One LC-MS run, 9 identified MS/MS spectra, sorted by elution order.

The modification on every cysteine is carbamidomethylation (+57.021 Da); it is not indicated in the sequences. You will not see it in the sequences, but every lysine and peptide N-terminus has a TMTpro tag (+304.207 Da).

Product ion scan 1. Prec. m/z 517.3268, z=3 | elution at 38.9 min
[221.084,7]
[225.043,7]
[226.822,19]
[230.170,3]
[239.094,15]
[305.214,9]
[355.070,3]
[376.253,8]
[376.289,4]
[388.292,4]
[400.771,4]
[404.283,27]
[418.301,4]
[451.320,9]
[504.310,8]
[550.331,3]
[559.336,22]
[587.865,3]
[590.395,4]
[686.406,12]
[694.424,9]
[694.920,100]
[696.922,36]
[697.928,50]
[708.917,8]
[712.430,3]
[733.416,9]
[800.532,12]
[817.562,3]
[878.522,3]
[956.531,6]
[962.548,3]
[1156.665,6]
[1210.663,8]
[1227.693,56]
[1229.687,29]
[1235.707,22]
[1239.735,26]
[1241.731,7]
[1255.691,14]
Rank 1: AQTQPLRK
P(correct): 0.90
Ion assignments:
[221.084,7] "unknown"
[225.043,7] "unknown"
[226.822,19] "unknown"
[230.170,3] "unknown"
[239.094,15] "unknown"
[305.214,9] "intact tag"
[355.070,3] "unknown"
[376.253,8] "b1"
[376.289,4] "unknown"
[388.292,4] "unknown"
[400.771,4] "y4-NH3(2+)"
[404.283,27] "unknown"
[418.301,4] "unknown"
[451.320,9] "y1"
[504.310,8] "b2"
[550.331,3] "b7(2+)"
[559.336,22] "unknown"
[587.865,3] "y7(2+)"
[590.395,4] "y2-NH3"
[686.406,12] "unknown"
[694.424,9] "unknown"
[694.920,100] "unknown"
[696.922,36] "unknown"
[697.928,50] "unknown"
[708.917,8] "unknown"
[712.430,3] "unknown"
[733.416,9] "b4"
[800.532,12] "y4-NH3"
[817.562,3] "y4"
[878.522,3] "unknown"
[956.531,6] "unknown"
[962.548,3] "unknown"
[1156.665,6] "unknown"
[1210.663,8] "unknown"
[1227.693,56] "unknown"
[1229.687,29] "unknown"
[1235.707,22] "unknown"
[1239.735,26] "unknown"
[1241.731,7] "unknown"
[1255.691,14] "unknown"

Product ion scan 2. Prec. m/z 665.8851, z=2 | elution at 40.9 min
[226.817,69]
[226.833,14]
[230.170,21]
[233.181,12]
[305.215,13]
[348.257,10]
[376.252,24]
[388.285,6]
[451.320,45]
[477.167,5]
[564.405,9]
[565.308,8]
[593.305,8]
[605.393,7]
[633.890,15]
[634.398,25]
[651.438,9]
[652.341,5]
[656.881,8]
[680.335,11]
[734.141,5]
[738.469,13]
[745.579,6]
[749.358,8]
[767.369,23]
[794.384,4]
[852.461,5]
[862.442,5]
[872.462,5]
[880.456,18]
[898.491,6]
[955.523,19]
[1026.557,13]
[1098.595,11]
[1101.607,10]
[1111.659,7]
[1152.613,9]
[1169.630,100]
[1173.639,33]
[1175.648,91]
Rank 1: AGCSSIK
P(correct): 0.99
Ion assignments:
[226.817,69] "unknown"
[226.833,14] "unknown"
[230.170,21] "unknown"
[233.181,12] "unknown"
[305.215,13] "intact tag"
[348.257,10] "a1"
[376.252,24] "b1"
[388.285,6] "unknown"
[451.320,45] "y1"
[477.167,5] "unknown"
[564.405,9] "y2"
[565.308,8] "a3"
[593.305,8] "b3"
[605.393,7] "unknown"
[633.890,15] "unknown"
[634.398,25] "unknown"
[651.438,9] "y3"
[652.341,5] "a4"
[656.881,8] "parent-H2O(2+)"
[680.335,11] "b4"
[734.141,5] "unknown"
[738.469,13] "y4"
[745.579,6] "unknown"
[749.358,8] "b5-H2O"
[767.369,23] "b5"
[794.384,4] "unknown"
[852.461,5] "a6"
[862.442,5] "b6-H2O"
[872.462,5] "unknown"
[880.456,18] "b6"
[898.491,6] "unknown"
[955.523,19] "y6"
[1026.557,13] "unknown"
[1098.595,11] "unknown"
[1101.607,10] "unknown"
[1111.659,7] "unknown"
[1152.613,9] "unknown"
[1169.630,100] "unknown"
[1173.639,33] "unknown"
[1175.648,91] "unknown"

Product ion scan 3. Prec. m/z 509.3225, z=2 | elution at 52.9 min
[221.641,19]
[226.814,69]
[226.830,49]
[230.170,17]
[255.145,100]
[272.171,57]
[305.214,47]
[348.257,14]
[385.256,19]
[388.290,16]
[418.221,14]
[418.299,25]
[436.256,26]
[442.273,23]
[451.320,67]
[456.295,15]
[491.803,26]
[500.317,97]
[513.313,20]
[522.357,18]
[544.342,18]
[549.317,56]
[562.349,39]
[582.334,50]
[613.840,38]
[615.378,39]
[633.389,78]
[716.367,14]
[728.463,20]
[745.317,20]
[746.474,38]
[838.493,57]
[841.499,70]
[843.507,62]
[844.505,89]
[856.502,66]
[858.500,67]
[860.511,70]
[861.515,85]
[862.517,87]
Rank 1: LSGALPR
P(correct): 0.95
Ion assignments:
[221.641,19] "unknown"
[226.814,69] "unknown"
[226.830,49] "unknown"
[230.170,17] "unknown"
[255.145,100] "y2-NH3"
[272.171,57] "y2"
[305.214,47] "intact tag"
[348.257,14] "unknown"
[385.256,19] "y3"
[388.290,16] "unknown"
[418.221,14] "unknown"
[418.299,25] "b1"
[436.256,26] "unknown"
[442.273,23] "unknown"
[451.320,67] "unknown"
[456.295,15] "y4"
[491.803,26] "unknown"
[500.317,97] "parent-H2O(2+)"
[513.313,20] "y5"
[522.357,18] "unknown"
[544.342,18] "b3-H2O"
[549.317,56] "unknown"
[562.349,39] "b3"
[582.334,50] "y6-H2O"
[613.840,38] "unknown"
[615.378,39] "b4-H2O"
[633.389,78] "b4"
[716.367,14] "unknown"
[728.463,20] "b5-H2O"
[745.317,20] "unknown"
[746.474,38] "b5"
[838.493,57] "unknown"
[841.499,70] "unknown"
[843.507,62] "unknown"
[844.505,89] "unknown"
[856.502,66] "unknown"
[858.500,67] "unknown"
[860.511,70] "unknown"
[861.515,85] "unknown"
[862.517,87] "unknown"

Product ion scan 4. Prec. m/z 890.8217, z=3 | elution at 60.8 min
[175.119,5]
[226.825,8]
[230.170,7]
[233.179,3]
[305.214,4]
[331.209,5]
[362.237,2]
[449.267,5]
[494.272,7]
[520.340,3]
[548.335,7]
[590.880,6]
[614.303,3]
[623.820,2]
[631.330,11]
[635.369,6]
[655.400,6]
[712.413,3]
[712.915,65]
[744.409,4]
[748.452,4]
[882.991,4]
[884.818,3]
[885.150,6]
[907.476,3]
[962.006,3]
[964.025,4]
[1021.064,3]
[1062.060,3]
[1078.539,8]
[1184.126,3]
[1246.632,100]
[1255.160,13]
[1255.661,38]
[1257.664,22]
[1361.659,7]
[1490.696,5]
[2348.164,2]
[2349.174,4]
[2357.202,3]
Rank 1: GSVSLKEDPAGNYIHYGVR
P(correct): 0.99
Ion assignments:
[175.119,5] "y1"
[226.825,8] "unknown"
[230.170,7] "unknown"
[233.179,3] "unknown"
[305.214,4] "intact tag"
[331.209,5] "y3"
[362.237,2] "b1"
[449.267,5] "b2"
[494.272,7] "y4"
[520.340,3] "a3"
[548.335,7] "b3"
[590.880,6] "b6(2+)"
[614.303,3] "y5-NH3"
[623.820,2] "y11(2+)"
[631.330,11] "y5"
[635.369,6] "b4"
[655.400,6] "b7(2+)"
[712.413,3] "unknown"
[712.915,65] "b8(2+)"
[744.409,4] "y6"
[748.452,4] "b5"
[882.991,4] "unknown"
[884.818,3] "parent-H2O(3+)"
[885.150,6] "parent-NH3(3+)"
[907.476,3] "y7"
[962.006,3] "y14(2+)"
[964.025,4] "b13(2+)"
[1021.064,3] "unknown"
[1062.060,3] "y16(2+)"
[1078.539,8] "y9"
[1184.126,3] "unknown"
[1246.632,100] "y11"
[1255.160,13] "unknown"
[1255.661,38] "unknown"
[1257.664,22] "unknown"
[1361.659,7] "y12"
[1490.696,5] "y13"
[2348.164,2] "unknown"
[2349.174,4] "unknown"
[2357.202,3] "unknown"

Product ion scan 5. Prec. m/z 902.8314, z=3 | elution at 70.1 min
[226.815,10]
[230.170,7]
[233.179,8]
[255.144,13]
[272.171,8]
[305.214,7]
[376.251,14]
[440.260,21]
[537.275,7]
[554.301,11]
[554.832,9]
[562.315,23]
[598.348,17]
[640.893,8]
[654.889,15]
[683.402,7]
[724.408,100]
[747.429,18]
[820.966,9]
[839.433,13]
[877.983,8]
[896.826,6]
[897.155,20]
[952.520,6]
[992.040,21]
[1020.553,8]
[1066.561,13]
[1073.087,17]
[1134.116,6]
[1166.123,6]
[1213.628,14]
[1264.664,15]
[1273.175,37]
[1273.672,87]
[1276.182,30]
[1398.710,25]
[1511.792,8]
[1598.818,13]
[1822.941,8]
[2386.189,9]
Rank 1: AADNKSLGQFNLDGINPAPR
P(correct): 0.99
Ion assignments:
[226.815,10] "unknown"
[230.170,7] "unknown"
[233.179,8] "unknown"
[255.144,13] "y2-NH3"
[272.171,8] "y2"
[305.214,7] "intact tag"
[376.251,14] "b1"
[440.260,21] "y4"
[537.275,7] "y5-NH3"
[554.301,11] "y5"
[554.832,9] "b5(2+)"
[562.315,23] "b3"
[598.348,17] "b6(2+)"
[640.893,8] "unknown"
[654.889,15] "b7(2+)"
[683.402,7] "b8(2+)"
[724.408,100] "y7"
[747.429,18] "b9(2+)"
[820.966,9] "b10(2+)"
[839.433,13] "y8"
[877.983,8] "b11(2+)"
[896.826,6] "parent-H2O(3+)"
[897.155,20] "parent-NH3(3+)"
[952.520,6] "y9"
[992.040,21] "b13(2+)"
[1020.553,8] "b14(2+)"
[1066.561,13] "y10"
[1073.087,17] "y17(2+)"
[1134.116,6] "b16(2+)"
[1166.123,6] "y19(2+)"
[1213.628,14] "y11"
[1264.664,15] "unknown"
[1273.175,37] "unknown"
[1273.672,87] "unknown"
[1276.182,30] "unknown"
[1398.710,25] "y13"
[1511.792,8] "y14"
[1598.818,13] "y15"
[1822.941,8] "unknown"
[2386.189,9] "unknown"

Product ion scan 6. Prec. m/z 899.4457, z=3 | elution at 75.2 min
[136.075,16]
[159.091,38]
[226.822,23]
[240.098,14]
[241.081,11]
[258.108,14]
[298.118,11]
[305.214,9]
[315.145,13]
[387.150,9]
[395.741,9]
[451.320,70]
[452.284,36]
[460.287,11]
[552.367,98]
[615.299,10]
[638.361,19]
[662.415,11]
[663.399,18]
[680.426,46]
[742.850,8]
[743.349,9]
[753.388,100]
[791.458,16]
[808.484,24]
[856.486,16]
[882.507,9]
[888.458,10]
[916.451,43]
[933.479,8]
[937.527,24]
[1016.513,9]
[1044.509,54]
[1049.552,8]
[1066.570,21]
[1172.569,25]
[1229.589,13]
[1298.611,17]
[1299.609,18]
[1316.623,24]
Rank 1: FWDYQQGSWQEEQQTK
P(correct): 0.99
Ion assignments:
[136.075,16] "Imm-Y"
[159.091,38] "Imm-W"
[226.822,23] "unknown"
[240.098,14] "internal QE-H2O"
[241.081,11] "unknown"
[258.108,14] "internal QE"
[298.118,11] "unknown"
[305.214,9] "intact tag"
[315.145,13] "internal WQ"
[387.150,9] "internal QEE"
[395.741,9] "y4-H2O(2+)"
[451.320,70] "y1"
[452.284,36] "b1"
[460.287,11] "unknown"
[552.367,98] "y2"
[615.299,10] "unknown"
[638.361,19] "b2"
[662.415,11] "y3-H2O"
[663.399,18] "y3-NH3"
[680.426,46] "y3"
[742.850,8] "unknown"
[743.349,9] "unknown"
[753.388,100] "b3"
[791.458,16] "y4-NH3"
[808.484,24] "y4"
[856.486,16] "unknown"
[882.507,9] "unknown"
[888.458,10] "a4"
[916.451,43] "b4"
[933.479,8] "unknown"
[937.527,24] "y5"
[1016.513,9] "a5"
[1044.509,54] "b5"
[1049.552,8] "y6-NH3"
[1066.570,21] "y6"
[1172.569,25] "b6"
[1229.589,13] "b7"
[1298.611,17] "b8-H2O"
[1299.609,18] "b8-H2O 13C"
[1316.623,24] "b8"

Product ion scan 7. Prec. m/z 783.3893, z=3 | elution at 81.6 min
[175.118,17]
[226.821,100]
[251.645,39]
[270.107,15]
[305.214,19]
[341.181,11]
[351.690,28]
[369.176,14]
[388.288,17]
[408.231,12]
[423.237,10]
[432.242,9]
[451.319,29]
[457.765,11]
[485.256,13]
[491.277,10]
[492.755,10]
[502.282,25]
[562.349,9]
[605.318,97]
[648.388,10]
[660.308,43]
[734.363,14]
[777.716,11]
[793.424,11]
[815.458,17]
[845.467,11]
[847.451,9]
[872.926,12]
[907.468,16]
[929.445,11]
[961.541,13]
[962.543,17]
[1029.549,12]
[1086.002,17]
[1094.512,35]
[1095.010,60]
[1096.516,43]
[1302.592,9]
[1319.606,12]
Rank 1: GENPLVDSYSAFFDNGRR
P(correct): 0.90
Ion assignments:
[175.118,17] "y1"
[226.821,100] "unknown"
[251.645,39] "y4(2+)"
[270.107,15] "unknown"
[305.214,19] "intact tag"
[341.181,11] "unknown"
[351.690,28] "unknown"
[369.176,14] "unknown"
[388.288,17] "unknown"
[408.231,12] "unknown"
[423.237,10] "unknown"
[432.242,9] "unknown"
[451.319,29] "unknown"
[457.765,11] "unknown"
[485.256,13] "y4-NH3"
[491.277,10] "b2"
[492.755,10] "unknown"
[502.282,25] "y4"
[562.349,9] "unknown"
[605.318,97] "b3"
[648.388,10] "unknown"
[660.308,43] "y11(2+)"
[734.363,14] "unknown"
[777.716,11] "parent-NH3(3+)"
[793.424,11] "unknown"
[815.458,17] "b5"
[845.467,11] "unknown"
[847.451,9] "unknown"
[872.926,12] "unknown"
[907.468,16] "unknown"
[929.445,11] "y16(2+)"
[961.541,13] "unknown"
[962.543,17] "unknown"
[1029.549,12] "b7"
[1086.002,17] "unknown"
[1094.512,35] "unknown"
[1095.010,60] "unknown"
[1096.516,43] "unknown"
[1302.592,9] "y11-NH3"
[1319.606,12] "y11"

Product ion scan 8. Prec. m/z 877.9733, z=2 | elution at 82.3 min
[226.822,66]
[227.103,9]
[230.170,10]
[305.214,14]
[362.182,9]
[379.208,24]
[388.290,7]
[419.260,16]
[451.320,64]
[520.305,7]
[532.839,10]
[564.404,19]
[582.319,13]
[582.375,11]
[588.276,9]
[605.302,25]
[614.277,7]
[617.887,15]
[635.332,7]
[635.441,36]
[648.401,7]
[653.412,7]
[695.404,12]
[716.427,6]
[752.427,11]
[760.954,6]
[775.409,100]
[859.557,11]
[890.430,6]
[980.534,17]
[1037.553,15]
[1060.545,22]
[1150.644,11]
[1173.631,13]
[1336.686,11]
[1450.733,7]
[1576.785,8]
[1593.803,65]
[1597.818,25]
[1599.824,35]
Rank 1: NYLGIDGIPEFGR
P(correct): 0.99
Ion assignments:
[226.822,66] "unknown"
[227.103,9] "internal PE"
[230.170,10] "unknown"
[305.214,14] "intact tag"
[362.182,9] "y3-NH3"
[379.208,24] "y3"
[388.290,7] "unknown"
[419.260,16] "b1"
[451.320,64] "unknown"
[520.305,7] "unknown"
[532.839,10] "unknown"
[564.404,19] "unknown"
[582.319,13] "b2"
[582.375,11] "unknown"
[588.276,9] "y5-NH3"
[605.302,25] "y5"
[614.277,7] "unknown"
[617.887,15] "unknown"
[635.332,7] "unknown"
[635.441,36] "unknown"
[648.401,7] "unknown"
[653.412,7] "unknown"
[695.404,12] "b3"
[716.427,6] "unknown"
[752.427,11] "b4"
[760.954,6] "unknown"
[775.409,100] "y7"
[859.557,11] "unknown"
[890.430,6] "y8"
[980.534,17] "b6"
[1037.553,15] "b7"
[1060.545,22] "y10"
[1150.644,11] "b8"
[1173.631,13] "y11"
[1336.686,11] "y12"
[1450.733,7] "unknown"
[1576.785,8] "unknown"
[1593.803,65] "unknown"
[1597.818,25] "unknown"
[1599.824,35] "unknown"

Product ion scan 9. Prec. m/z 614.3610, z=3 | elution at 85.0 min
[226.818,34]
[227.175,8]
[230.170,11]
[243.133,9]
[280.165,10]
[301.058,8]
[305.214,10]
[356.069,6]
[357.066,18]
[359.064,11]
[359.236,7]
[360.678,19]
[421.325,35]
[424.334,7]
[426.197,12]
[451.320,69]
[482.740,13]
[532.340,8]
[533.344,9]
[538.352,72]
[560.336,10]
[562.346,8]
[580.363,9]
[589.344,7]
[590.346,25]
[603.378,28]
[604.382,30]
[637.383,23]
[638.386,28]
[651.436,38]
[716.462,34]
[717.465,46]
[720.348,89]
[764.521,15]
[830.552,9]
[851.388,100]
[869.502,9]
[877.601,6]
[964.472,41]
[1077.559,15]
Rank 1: GDQDMILLLSK
P(correct): 0.99
Ion assignments:
[226.818,34] "unknown"
[227.175,8] "internal IL"
[230.170,11] "unknown"
[243.133,9] "unknown"
[280.165,10] "unknown"
[301.058,8] "unknown"
[305.214,10] "intact tag"
[356.069,6] "unknown"
[357.066,18] "unknown"
[359.064,11] "unknown"
[359.236,7] "unknown"
[360.678,19] "unknown"
[421.325,35] "unknown"
[424.334,7] "unknown"
[426.197,12] "unknown"
[451.320,69] "y1"
[482.740,13] "unknown"
[532.340,8] "unknown"
[533.344,9] "unknown"
[538.352,72] "y2"
[560.336,10] "unknown"
[562.346,8] "unknown"
[580.363,9] "unknown"
[589.344,7] "unknown"
[590.346,25] "unknown"
[603.378,28] "unknown"
[604.382,30] "unknown"
[637.383,23] "unknown"
[638.386,28] "unknown"
[651.436,38] "y3"
[716.462,34] "unknown"
[717.465,46] "unknown"
[720.348,89] "b4"
[764.521,15] "y4"
[830.552,9] "unknown"
[851.388,100] "b5"
[869.502,9] "unknown"
[877.601,6] "y5"
[964.472,41] "b6"
[1077.559,15] "b7"

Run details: Protein cleavage by trypsin. Instrument = Orbitrap Fusion Lumos.